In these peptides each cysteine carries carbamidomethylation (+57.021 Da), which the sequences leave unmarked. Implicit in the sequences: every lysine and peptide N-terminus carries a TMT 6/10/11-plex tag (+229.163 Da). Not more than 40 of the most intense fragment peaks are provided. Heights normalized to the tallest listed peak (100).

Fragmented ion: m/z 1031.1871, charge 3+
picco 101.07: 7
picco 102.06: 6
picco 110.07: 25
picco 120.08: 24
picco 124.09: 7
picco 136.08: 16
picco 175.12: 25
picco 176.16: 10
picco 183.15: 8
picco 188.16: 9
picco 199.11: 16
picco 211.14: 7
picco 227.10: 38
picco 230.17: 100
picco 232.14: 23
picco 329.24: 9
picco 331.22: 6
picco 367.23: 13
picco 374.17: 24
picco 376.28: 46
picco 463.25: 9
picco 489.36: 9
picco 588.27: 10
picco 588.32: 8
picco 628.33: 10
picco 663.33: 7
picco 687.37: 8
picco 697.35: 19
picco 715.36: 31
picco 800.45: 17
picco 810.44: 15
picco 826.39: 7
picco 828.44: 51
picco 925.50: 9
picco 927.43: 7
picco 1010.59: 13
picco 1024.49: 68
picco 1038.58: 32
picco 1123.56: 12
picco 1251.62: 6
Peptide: HSSSSLPLPEFVDNTQVPTYCLNTR, almost certain, 99%
Protein match: TBC1 domain family member 24 (Tbc1d24, Q3UUG6)
Organism: Mus musculus
Precursor neutral mass: 3090.539 Da
Ions assigned:
y(1) 175.12
y(5) 663.33
y(6) 826.39
y(7) 927.43
y(8) 1024.49
y(9) 1123.56
y(10) 1251.62
b(1) 367.23
b(4) 628.33
b(5) 715.36
b(6) 828.44
b(7) 925.50
b(7)^2 463.25
b(8) 1038.58
b(5)-18 697.35
b(6)-18 810.44
a(5) 687.37
a(6) 800.45
a(8) 1010.59
int LP-28 183.15
int PT 199.11
int LP 211.14
int PE 227.10
int PEF 374.17
int PEFVD 588.27
imm. Q 101.07
imm. E 102.06
imm. H 110.07
imm. F 120.08
imm. Y 136.08
cleaved tag 230.17

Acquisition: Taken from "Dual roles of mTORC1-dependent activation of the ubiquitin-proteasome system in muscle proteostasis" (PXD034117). The sample is from Mus musculus. Recorded for this sample: material: skeletal muscle. Protease used: trypsin. Instrument used: Q Exactive HF.